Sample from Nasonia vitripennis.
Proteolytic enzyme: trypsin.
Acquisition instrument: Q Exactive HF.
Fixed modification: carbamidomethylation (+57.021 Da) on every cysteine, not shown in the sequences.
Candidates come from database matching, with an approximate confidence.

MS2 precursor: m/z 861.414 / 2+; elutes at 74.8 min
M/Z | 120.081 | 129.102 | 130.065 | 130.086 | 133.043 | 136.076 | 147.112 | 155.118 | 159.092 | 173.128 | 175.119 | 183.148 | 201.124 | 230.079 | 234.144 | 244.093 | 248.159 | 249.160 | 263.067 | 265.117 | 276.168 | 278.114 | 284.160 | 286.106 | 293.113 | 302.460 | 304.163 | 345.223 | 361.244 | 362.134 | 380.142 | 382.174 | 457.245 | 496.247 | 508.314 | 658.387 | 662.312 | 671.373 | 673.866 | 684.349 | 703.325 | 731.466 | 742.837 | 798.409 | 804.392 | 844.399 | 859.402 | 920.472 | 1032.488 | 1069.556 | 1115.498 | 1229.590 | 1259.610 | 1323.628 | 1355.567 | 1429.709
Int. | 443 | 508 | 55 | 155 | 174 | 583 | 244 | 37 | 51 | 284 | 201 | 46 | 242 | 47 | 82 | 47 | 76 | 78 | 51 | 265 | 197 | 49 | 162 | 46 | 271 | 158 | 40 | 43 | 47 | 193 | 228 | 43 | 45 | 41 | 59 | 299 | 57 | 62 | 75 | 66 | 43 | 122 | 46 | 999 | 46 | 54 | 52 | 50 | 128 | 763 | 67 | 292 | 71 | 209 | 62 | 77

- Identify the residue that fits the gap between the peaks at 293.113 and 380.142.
  Gap 87.029: serine (S), residue mass 87.032.

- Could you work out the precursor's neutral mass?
  Take the m/z, subtract 1.00728, multiply what remains by 2, and you get 1720.813 Da.

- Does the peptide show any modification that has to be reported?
  No, none.

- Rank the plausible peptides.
  YESLCPDSVYFITK
Probability correct: 99%

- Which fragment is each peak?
  147.11 [y1]; 248.16 [y2]; 361.24 [y3]; 508.31 [y4]; 671.37 [y5]; 1069.56 [y9]; 1229.59 [y10]; 1429.71 [y12]; 293.11 [b2]; 380.14 [b3]; 129.10 [y1-18]; 130.09 [y1-17]; 362.13 [b3-18]; 265.12 [a2]; 173.13 [int. SL-28]; 201.12 [int. SL]; 120.08 [imm. F]; 133.04 [imm. C(cam)]; 136.08 [imm. Y]

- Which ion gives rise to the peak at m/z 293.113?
  The peak at m/z 293.113 belongs to b2, i.e. the first 2 residues (YE), charge 1+.